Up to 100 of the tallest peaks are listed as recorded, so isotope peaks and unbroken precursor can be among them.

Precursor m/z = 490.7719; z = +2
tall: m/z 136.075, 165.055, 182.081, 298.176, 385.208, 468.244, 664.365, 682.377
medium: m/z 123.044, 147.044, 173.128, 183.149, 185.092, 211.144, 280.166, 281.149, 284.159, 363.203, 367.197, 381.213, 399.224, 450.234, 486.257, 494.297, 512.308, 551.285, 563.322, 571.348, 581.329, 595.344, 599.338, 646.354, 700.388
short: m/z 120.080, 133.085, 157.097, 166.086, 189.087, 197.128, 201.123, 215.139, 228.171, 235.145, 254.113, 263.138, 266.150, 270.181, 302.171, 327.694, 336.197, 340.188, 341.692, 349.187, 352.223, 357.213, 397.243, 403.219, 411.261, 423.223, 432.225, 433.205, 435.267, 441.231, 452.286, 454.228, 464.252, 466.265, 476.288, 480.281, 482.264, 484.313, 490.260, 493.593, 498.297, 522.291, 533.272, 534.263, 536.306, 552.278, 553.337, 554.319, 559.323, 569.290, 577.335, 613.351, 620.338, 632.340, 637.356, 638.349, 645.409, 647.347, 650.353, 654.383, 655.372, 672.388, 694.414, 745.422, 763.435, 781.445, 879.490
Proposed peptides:
- SPLSTLTVY	99%
Formula: C45H73N9O15
Calculated mass: 979.5226 Da
From protein: B-cell receptor CD22 (CD22, P20273)
Position in protein: 670-678
Protein's organism: Homo sapiens
Residues the ladder does not order: S1-P2
Marked peaks: 182.081 is y1; 136.075 is immonium Y; 682.377 is b7-H2O; 298.176 is b3; 468.244 is b5-H2O; 385.208 is b4; 581.329 is b6-H2O; 281.149 is y2; 599.338 is b6; 367.197 is b4-H2O; 700.388 is b7; 280.166 is b3-H2O; 486.257 is b5; 571.348 is a6; 399.224 is PLST internal; 211.144 is PL internal; 284.159 is LST-H2O internal; 185.092 is b2; 512.308 is PLSTL internal; 173.128 is LS-CO internal; 183.149 is PL-CO internal; 157.097 is a2; 201.123 is LS internal; 781.445 is b8-H2O; 403.219 is STLT internal; 270.181 is a3; 197.128 is TL-H2O internal; 613.351 is PLSTLT internal; 357.213 is a4; 215.139 is TL internal; 302.171 is LST internal; 263.138 is y2-H2O; 672.388 is a7; 189.087 is ST internal

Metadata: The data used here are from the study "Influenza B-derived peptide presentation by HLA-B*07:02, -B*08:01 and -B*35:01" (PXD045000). Sample from Homo sapiens. Experimental condition: strain: C1R.B*35:01; material: B-lymphoblastoid cells; genotype: transfected with HLA-B*35:01; treatment: uninfected; extract: HLA class I peptides immunopurified with W6/32 antibody; fraction: pool 4. A protease was not used on the sample before the peptides were measured. Source instrument: Q Exactive.